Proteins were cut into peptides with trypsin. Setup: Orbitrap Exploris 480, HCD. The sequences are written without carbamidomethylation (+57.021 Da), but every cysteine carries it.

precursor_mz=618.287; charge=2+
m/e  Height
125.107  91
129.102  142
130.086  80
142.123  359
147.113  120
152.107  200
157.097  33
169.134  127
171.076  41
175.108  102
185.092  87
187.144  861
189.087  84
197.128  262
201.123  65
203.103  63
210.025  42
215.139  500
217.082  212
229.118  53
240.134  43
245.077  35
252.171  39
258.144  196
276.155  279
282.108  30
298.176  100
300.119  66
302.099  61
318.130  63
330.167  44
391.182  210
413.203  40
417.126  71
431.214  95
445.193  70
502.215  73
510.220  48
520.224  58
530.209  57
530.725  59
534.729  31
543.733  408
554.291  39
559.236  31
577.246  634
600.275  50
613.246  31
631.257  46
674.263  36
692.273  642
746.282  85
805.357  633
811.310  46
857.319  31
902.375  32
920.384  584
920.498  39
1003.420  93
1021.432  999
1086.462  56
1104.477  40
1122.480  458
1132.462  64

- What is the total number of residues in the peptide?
  11 residues.

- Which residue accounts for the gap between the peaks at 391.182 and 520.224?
  It works out to 129.042, which fits glutamate (E) (residue mass 129.043).

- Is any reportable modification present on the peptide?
  Negative.

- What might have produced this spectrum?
  LTTDLDGEDEK
Confidence: 0.99

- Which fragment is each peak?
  {"y9": 1021.432, "a2": 187.144, "y6": 692.273, "y5": 577.246, "y7": 805.357, "y8": 920.384, "b2": 215.139, "y10": 1122.480, "y2": 276.155, "b2-18": 197.128, "internal TD": 217.082, "y3": 391.182, "y2-18": 258.144, "y1-18": 129.102, "y1": 147.113, "internal TT-28": 175.108, "b3-18": 298.176, "b4": 431.214, "y9-18": 1003.420, "internal TT-18": 185.092, "internal TD-28": 189.087, "y1-17": 130.086, "y4-18": 502.215, "internal DGED": 417.126, "internal TDLD": 445.193, "internal TTD-18": 300.119, "internal DL-28": 201.123, "internal TTD": 318.130, "internal TT": 203.103, "internal DGE": 302.099, "y4": 520.224, "internal DL": 229.118, "internal TDL": 330.167, "y10-18": 1104.477, "b4-18": 413.203, "y6-18": 674.263, "internal ED": 245.077, "y8-18": 902.375, "y5-18": 559.236}

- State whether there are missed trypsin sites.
  Zero missed sites.

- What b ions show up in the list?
  b2 and b4.